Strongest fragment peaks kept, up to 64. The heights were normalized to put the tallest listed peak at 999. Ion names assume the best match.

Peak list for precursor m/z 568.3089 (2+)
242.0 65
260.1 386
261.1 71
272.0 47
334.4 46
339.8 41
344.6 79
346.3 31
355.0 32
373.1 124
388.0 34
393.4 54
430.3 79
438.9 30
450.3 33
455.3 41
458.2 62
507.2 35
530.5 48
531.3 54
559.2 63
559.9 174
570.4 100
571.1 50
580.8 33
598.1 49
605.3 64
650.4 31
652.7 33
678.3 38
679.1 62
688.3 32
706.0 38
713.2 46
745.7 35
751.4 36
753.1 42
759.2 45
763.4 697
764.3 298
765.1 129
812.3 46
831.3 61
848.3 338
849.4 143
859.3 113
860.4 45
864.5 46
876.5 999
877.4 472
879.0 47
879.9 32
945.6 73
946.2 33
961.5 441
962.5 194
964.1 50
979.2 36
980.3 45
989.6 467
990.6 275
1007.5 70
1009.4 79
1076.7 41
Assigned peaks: 260.1 y2+ | 373.1 y3+ or b7-H2O++ | 430.3 y4+ | 458.2 b4+ | 531.3 y5+ | 605.3 b5+ | 688.3 b6-H2O+ | 763.4 b7+ | 764.3 b7+ M+1 | 859.3 b8-NH3+ | 860.4 b8-NH3+ M+1 | 864.5 y8+ | 876.5 b8+ | 877.4 b8+ M+1 | 989.6 b9+ | 990.6 b9+ M+1
Candidates:
* RDGEFTGLLK [99%]
Formula: C50H82N14O16 | Calculated monoisotopic mass: 1134.6033 Da | Precursor mass error: -0.1 ppm | Bond coverage: 7 of 9 | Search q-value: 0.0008 | Precursor neutral mass: 1134.603 Da | Termini: one end was not made by the enzyme

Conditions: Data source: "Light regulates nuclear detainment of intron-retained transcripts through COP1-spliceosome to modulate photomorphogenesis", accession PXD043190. The material is from Arabidopsis thaliana. The sample: genotype: DCS5 overexpression (YFP tag); treatment: immunoprecipitation bait DCS5 (YFP tag). Protease for the digest: trypsin. Acquisition details: instrument Orbitrap Fusion, fragmentation HCD. Expect fragment mass errors of up to 0.5 m/z.